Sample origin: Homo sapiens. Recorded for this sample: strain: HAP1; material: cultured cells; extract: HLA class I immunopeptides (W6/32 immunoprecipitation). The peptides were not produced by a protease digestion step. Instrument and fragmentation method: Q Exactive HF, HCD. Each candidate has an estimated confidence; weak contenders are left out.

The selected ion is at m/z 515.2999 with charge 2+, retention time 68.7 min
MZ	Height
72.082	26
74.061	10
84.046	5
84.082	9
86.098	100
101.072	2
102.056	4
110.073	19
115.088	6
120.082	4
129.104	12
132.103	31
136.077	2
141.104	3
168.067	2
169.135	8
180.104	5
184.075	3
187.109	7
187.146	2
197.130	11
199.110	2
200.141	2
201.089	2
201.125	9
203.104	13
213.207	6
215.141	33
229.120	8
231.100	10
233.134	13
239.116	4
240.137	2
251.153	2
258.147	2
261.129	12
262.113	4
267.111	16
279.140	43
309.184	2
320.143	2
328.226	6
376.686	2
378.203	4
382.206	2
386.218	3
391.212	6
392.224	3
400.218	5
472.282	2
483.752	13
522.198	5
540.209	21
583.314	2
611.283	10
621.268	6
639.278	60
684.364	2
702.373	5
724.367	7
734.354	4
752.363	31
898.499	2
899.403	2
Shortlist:
  TEEKLTPVL - near certain
Elemental formula: C46H80N10O16
Theoretical neutral mass: 1028.5754 Da
Precursor mass error: +9.6 ppm
Explained intensity: 36%
From protein: Dynactin subunit 2 (DCTN2, Q13561)
Location: 129-137
Protein's organism: Homo sapiens
Measured neutral mass: 1028.585 Da
Order not shown by the fragments: T1-E2, E3-T6
Peak annotations: imm L/I at 86.098, y1 at 132.103, imm V at 72.082, a2 at 203.104, a1 at 74.061, b2 at 231.100, imm K-NH3 at 84.082, b7-H2O++ at 391.212, y3 at 328.226, b6 at 702.373, imm E-H2O at 84.046, b7++ at 400.218, imm E at 102.056, b5-H2O at 583.314, b6-H2O at 684.364, EKLT internal at 472.282, b8 at 898.499
Likely interfering peptide: HEGTDVIM[+15.9949]L, 2+, precursor 515.75. Ions: b2 at 267.111, y2 at 279.140, y3 at 392.224, b5 at 540.209, b6 at 639.278, b7 at 752.363, b8 at 899.403